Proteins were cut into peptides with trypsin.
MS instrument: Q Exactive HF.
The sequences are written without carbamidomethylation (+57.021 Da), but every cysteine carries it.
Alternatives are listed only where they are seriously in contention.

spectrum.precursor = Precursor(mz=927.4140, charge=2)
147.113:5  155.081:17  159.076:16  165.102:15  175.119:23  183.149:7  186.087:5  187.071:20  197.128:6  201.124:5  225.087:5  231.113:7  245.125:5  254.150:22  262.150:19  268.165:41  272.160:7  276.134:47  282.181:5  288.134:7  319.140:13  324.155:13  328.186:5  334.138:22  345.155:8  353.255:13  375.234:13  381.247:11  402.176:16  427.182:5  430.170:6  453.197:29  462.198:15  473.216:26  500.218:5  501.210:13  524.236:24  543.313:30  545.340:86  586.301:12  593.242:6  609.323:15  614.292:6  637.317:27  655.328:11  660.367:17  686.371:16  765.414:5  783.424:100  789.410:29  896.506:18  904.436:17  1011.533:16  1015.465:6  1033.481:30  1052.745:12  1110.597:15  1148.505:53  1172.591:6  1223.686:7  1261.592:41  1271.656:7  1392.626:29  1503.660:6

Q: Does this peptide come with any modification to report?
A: No, none.

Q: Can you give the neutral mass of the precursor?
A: (m/z − 1.00728) × 2 = 1852.813 Da.

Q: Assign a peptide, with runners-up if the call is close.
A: DAFQMLDEDEDGLISR [99%]

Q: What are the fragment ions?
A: 159.076 a2, 175.119 y1, 187.071 b2, 245.125 y2-NH3, 262.150 y2, 334.138 b3, 375.234 y3, 462.198 b4, 545.340 y5, 593.242 b5, 660.367 y6, 789.410 y7, 904.436 y8, 1015.465 y9-H2O, 1033.481 y9, 1148.505 y10, 1261.592 y11, 1392.626 y12, 1503.660 y13-NH3

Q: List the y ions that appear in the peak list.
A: y1, y2, y3, y5, y6, y7, y8, y9, y10, y11 and y12.

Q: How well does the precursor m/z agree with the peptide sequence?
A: From the calculated m/z, 927.4147, an error of -0.8 ppm follows.

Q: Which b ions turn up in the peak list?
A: b2, b3, b4 and b5.